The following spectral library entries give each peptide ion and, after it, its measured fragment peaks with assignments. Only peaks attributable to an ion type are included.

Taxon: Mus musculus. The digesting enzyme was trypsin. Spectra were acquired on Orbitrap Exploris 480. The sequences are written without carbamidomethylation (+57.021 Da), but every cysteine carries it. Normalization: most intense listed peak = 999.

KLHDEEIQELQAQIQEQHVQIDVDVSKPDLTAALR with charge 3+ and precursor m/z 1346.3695
110.071 141 imm. H
175.118 136 y_1
379.243 226 b_3
494.270 282 b_4
623.310 128 b_5
644.408 457 y_6
752.352 309 b_6
837.445 120 a_7
856.485 813 y_8
865.435 369 b_7
993.491 281 b_8
1071.611 382 y_10
1122.533 348 b_9
1170.679 567 y_11
1173.094 110 y_21-NH3++
1235.615 341 b_10
1260.630 124 b_21-H2O++
1285.702 348 y_12
1363.681 317 b_11
1384.773 532 y_13
1499.794 532 y_14
1562.776 216 b_13
1612.881 277 y_15
1675.864 145 b_14
1723.908 129 y_16-NH3
1977.066 397 y_18
2181.059 104 b_18-NH3
2234.171 116 y_20
2297.148 342 b_19
2362.222 197 y_21
2425.194 479 b_20
2586.325 159 y_23-NH3
2603.369 201 y_23
2674.397 644 y_24
2802.458 333 y_25
2867.406 509 b_24
2915.540 425 y_26
3044.592 347 y_27
3155.615 255 y_28-NH3
3172.645 385 y_28
3181.593 302 b_27
3285.715 299 y_29
3795.889 999 y_33
3908.972 249 y_34
Confidence in the match: secure, 99%